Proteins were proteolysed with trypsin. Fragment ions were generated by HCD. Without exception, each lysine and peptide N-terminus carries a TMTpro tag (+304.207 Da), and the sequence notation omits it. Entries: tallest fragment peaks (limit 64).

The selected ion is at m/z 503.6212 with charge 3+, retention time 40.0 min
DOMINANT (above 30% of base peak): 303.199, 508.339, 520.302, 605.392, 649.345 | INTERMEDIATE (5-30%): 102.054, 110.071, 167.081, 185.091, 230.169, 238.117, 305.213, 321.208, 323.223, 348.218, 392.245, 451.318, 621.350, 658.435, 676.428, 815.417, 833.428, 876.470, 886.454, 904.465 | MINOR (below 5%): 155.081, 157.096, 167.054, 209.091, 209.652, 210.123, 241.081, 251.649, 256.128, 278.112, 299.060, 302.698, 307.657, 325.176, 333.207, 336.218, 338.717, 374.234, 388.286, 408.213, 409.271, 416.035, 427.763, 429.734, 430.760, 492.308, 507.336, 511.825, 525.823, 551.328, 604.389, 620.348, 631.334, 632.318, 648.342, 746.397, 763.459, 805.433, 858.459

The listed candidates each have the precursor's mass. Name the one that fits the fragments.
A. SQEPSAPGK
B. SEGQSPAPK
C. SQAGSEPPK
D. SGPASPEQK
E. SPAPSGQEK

SQEPSAPGK, labeled A.

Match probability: 99%
Fragment ions: Imm-E 102.054, int PG 155.081, int PS-CO 157.096, int PS-H2O 167.081, int PS 185.091, int PSA-H2O 238.117, int PSA 256.128, y3²⁺ 303.199, intact tag 305.213, y4²⁺ 338.717, b1 392.245, y6²⁺ 430.760, y1 451.318, a2 492.308, y2 508.339, b2 520.302, y3 605.392, a3 621.350, b3-H2O 631.334, b3-NH3 632.318, b3 649.345, y4 676.428, b4 746.397, y5 763.459, a5 805.433, b5-H2O 815.417, b5 833.428, a6 876.470, b6-H2O 886.454, b6 904.465